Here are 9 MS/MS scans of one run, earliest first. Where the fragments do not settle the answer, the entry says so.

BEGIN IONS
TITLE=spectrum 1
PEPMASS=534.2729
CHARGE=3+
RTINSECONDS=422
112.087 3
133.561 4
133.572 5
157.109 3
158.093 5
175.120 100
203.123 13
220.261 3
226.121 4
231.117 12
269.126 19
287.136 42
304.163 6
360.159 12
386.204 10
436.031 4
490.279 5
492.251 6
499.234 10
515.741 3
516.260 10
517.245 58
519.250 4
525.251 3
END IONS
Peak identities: none made
Hits: no confident match
Measured neutral mass: 1599.797 Da

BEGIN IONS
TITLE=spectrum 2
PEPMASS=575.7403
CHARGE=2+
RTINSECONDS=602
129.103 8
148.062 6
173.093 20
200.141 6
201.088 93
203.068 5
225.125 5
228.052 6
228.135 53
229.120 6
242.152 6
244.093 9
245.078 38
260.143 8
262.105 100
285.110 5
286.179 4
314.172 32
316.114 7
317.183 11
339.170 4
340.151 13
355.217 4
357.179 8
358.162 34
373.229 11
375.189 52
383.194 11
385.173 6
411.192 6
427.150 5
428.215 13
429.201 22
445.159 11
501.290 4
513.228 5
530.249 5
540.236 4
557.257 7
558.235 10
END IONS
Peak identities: none made
Hits: no reliable match
Measured neutral mass: 1149.466 Da

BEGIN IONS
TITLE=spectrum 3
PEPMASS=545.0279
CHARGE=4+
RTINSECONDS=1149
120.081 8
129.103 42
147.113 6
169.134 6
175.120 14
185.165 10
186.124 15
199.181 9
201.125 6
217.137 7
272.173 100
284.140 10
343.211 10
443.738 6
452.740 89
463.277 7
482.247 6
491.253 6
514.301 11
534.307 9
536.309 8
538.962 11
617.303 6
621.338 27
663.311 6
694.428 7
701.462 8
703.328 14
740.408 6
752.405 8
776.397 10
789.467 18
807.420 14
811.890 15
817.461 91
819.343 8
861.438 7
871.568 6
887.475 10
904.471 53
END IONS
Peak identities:
m/z 147.113: y1 +K
m/z 811.890: y14++
m/z 861.438: y15++ +V
m/z 129.103: y1-H2O
m/z 703.328: y6-H2O
m/z 185.165: a2
Hits:
* VLENVGMTRIDEVEHNGHK | 60%
Measured neutral mass: 2176.082 Da

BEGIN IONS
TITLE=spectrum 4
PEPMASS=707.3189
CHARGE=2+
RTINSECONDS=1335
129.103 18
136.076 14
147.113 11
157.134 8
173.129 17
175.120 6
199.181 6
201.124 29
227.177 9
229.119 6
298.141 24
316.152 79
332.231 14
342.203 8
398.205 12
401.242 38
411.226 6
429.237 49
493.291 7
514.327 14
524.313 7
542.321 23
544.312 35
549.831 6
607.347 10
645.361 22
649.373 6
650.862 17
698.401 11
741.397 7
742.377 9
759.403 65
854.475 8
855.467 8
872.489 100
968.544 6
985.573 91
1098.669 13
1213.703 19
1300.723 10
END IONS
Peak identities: none made
Hits: no peptide assigned
Measured neutral mass: 1412.623 Da
Several fragments fit a peptide of similar m/z: LSDILLNTPDGKK (2+, m/z 707.41): y1 147.113, b2 201.124, b3 316.152, y3 332.231, b4 429.237, b5 542.321, y5 544.312, y6 645.361, y7 759.403, y8 872.489, y9 985.573

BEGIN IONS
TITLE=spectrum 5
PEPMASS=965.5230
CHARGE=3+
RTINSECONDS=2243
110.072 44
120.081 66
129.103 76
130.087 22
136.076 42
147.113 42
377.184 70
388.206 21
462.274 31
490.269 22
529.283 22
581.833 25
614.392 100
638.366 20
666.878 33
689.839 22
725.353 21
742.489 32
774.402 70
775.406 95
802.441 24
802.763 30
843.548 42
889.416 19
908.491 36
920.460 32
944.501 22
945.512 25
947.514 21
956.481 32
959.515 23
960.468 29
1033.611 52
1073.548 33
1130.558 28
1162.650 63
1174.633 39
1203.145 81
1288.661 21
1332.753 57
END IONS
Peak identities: none made
Hits: none found
Measured neutral mass: 2893.547 Da

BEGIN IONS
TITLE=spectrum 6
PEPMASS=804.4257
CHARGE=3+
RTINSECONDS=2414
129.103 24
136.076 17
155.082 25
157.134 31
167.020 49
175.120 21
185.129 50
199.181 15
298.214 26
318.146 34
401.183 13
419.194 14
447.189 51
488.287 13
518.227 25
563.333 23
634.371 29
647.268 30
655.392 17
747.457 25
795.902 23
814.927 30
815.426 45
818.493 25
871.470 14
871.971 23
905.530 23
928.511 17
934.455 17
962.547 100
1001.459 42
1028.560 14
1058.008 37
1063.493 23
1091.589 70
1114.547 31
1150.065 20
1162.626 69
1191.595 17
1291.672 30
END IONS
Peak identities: none made
Hits: none found
Measured neutral mass: 2410.255 Da

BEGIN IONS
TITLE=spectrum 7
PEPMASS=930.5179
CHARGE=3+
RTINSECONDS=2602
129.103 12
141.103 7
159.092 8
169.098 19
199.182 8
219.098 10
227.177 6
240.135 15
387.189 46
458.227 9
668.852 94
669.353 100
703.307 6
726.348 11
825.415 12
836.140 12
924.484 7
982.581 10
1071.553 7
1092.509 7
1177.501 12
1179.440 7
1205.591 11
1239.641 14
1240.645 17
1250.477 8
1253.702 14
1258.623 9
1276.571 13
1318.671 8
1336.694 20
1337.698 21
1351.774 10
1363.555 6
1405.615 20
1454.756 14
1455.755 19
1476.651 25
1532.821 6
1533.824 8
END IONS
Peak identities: none made
Hits: not identified
Measured neutral mass: 2788.532 Da

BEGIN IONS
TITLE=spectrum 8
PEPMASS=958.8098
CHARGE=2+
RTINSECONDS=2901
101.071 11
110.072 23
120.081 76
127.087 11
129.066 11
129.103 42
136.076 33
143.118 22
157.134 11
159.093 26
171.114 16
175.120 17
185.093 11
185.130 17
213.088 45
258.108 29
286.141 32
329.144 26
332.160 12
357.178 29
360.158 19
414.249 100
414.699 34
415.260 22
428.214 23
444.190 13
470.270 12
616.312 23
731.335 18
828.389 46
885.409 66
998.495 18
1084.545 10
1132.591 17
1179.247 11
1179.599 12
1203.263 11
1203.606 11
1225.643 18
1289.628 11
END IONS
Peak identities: none made
Hits: unknown
Measured neutral mass: 1915.605 Da

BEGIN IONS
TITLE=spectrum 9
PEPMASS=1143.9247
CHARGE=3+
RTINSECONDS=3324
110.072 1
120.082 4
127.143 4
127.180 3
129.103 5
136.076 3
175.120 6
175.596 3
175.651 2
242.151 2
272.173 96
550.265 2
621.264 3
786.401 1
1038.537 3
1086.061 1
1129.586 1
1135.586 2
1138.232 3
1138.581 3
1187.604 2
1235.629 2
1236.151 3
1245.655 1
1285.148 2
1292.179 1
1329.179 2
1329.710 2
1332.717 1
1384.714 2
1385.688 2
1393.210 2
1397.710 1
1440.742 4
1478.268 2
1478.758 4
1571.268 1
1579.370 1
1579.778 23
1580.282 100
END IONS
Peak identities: none made
Hits: none found
Measured neutral mass: 3428.752 Da

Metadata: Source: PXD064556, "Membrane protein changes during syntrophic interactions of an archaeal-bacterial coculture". Species in the dataset: Nitratidesulfovibrio vulgaris str. Hildenborough and Methanococcus maripaludis S2. Conditions of this sample: material: whole cells; medium: CCMA medium, anaerobic, 37 °C; time: stationary phase. The protease used was trypsin. Acquired on Orbitrap Exploris 480 with HCD.